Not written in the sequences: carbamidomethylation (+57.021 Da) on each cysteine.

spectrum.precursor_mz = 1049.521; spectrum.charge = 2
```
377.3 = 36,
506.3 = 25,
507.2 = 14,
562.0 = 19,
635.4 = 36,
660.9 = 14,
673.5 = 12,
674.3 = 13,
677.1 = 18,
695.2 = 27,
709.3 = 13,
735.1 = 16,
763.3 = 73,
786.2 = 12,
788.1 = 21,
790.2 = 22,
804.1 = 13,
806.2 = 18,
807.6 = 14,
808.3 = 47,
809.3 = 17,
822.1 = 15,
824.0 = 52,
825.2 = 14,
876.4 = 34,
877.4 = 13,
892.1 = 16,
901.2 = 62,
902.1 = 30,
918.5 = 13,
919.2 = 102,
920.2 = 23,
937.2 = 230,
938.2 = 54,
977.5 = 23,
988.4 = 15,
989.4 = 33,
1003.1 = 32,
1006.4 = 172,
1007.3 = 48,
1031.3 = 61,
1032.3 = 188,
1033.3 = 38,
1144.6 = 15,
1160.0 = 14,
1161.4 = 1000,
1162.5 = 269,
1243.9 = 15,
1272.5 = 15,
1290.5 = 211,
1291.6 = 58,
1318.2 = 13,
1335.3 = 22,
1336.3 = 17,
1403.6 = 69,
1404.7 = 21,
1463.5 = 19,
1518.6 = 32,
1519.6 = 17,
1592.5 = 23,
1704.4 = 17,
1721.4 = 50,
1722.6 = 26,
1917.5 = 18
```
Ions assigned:
* 377.3 = y3
* 506.3 = y4
* 635.4 = y5
* 695.2 = b6
* 763.3 = y6
* 790.2 = b7-18
* 808.3 = b7
* 809.3 = b7 13C
* 876.4 = y7
* 877.4 = y7 13C
* 919.2 = b8-18
* 920.2 = b8-18 13C
* 937.2 = b8
* 938.2 = b8 13C
* 977.5 = y8
* 1006.4 = a9
* 1161.4 = y10
* 1162.5 = y10 13C
* 1290.5 = y11
* 1291.6 = y11 13C
* 1335.3 = b12
* 1336.3 = b12 13C
* 1403.6 = y12
* 1404.7 = y12 13C
* 1463.5 = b13
* 1518.6 = y13
* 1519.6 = y13 13C
* 1592.5 = b14
* 1721.4 = b15
* 1722.6 = b15 13C
Candidate peptides:
#1 YIDSTDLEPSTLQEEPVR[+6.0201], 99%
Elemental formula: C84[13C]6H142N22O35
Calculated monoisotopic mass: 2097.0209 Da
Bonds covered: 10 of 17
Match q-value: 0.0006
Taxon: Mus musculus
Precursor neutral mass: 2097.027 Da
Stretches of unproven order: Y1-T5, P9-S10, P16-R18

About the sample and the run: The analysed material came from Mus musculus. Recorded for this sample: strain: TtT/GF; material: cultured cells; silac mix: vehicle (light) and TGFβ (heavy); fraction: fraction 1. Enzyme: trypsin. Spectrometer: LTQ Orbitrap. The fragment scans are low resolution (about ±0.5 m/z).